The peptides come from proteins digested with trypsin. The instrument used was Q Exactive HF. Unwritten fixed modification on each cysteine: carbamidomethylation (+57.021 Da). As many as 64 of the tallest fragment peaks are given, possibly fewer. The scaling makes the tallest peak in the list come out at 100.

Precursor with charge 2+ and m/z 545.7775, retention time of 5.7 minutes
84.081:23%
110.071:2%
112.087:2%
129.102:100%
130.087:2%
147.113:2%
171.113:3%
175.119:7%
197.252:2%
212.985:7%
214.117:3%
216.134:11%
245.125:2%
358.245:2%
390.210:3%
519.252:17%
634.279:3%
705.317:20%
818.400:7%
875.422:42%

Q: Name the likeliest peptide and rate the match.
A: SKGIADEQSR
ID confidence: confident
Other possibilities: none close

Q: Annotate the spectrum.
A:
- 175.119: y1
- 390.210: y3
- 519.252: y4
- 634.279: y5
- 705.317: y6
- 818.400: y7
- 875.422: y8
- 216.134: b2
- 245.125: y2-NH3
- 171.113: internal GI
- 84.081: immonium K-NH3
- 112.087: immonium R-NH3